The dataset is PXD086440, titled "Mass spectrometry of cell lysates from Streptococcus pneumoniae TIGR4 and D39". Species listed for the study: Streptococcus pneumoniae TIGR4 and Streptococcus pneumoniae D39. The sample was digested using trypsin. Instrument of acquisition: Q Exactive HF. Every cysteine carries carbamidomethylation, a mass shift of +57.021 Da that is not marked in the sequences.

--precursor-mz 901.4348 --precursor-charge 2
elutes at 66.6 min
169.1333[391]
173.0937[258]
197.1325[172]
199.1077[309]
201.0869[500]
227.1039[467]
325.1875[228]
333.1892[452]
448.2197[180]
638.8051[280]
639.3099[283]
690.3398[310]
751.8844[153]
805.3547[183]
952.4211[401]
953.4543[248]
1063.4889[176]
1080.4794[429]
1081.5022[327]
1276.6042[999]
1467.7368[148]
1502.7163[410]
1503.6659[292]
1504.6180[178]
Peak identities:
- 1276.6042: y11
- 201.0869: b2
- 333.1892: y3
- 1080.4794: y9
- 1502.7163: y13
- 952.4211: y8
- 690.3398: y6
- 639.3099: y11^2 M+1
- 638.8051: y11^2
- 173.0937: a2
- 325.1875: internal PVQ
- 805.3547: y7
- 448.2197: y4
- 1063.4889: y9-NH3
Call: EAVPEPVQFDEIDASR 0.99
Mods: none
Formula: C78H120N20O29
Calculated mass: 1800.8530 Da
Share of listed intensity explained: 65%
Bond coverage: 9 of 15
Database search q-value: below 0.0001
Order taken from the database: E1-A2, P4-E5, P6-V7, E11-I12, A14-R16